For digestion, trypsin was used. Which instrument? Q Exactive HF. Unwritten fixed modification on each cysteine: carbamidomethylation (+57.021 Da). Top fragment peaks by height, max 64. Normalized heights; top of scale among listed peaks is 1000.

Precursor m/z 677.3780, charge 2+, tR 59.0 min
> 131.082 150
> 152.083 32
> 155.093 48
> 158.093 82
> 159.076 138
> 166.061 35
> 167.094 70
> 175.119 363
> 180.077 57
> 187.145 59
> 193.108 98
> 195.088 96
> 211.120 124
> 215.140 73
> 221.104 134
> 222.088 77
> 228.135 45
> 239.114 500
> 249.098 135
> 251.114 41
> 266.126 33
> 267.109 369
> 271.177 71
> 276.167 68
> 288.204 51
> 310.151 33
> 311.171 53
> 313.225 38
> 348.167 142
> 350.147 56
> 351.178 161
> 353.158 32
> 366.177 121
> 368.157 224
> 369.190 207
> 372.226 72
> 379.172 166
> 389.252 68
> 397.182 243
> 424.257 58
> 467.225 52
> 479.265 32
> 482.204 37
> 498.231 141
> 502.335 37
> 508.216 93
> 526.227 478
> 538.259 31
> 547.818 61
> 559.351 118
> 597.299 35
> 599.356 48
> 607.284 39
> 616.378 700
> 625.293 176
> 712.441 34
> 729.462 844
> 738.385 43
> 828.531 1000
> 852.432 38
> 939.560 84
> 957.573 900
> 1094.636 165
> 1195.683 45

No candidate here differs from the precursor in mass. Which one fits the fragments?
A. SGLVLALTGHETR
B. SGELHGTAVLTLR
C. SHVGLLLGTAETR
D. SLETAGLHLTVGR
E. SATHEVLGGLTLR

The answer is E.

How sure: 0.99
Fragment assignments: a(2) = 131.08, y(1)-NH3 = 158.09, b(2) = 159.08, y(1) = 175.12, internal LT-CO = 187.15, internal TH-CO = 211.12, internal LT = 215.14, internal TH-H2O = 221.10, internal LGG = 228.14, internal TH = 239.11, internal HE-H2O = 249.10, internal HE = 267.11, y(2)-NH3 = 271.18, y(2) = 288.20, internal ATH = 310.15, internal HEV-H2O = 348.17, internal THE-H2O = 350.15, internal HEV = 366.18, internal THE = 368.16, a(4) = 369.19, y(3)-NH3 = 372.23, b(4)-H2O = 379.17, y(3) = 389.25, b(4) = 397.18, internal THEV = 467.23, internal HEVL = 479.27, a(5) = 498.23, y(4) = 502.34, b(5)-H2O = 508.22, b(5) = 526.23, y(10)²⁺ = 547.82, y(5) = 559.35, a(6) = 597.30, y(6)-NH3 = 599.36, b(6)-H2O = 607.28, y(6) = 616.38, b(6) = 625.29, y(7)-NH3 = 712.44, y(7) = 729.46, b(7) = 738.39, y(8) = 828.53, b(9) = 852.43, y(9)-H2O = 939.56, y(9) = 957.57, y(10) = 1094.64, y(11) = 1195.68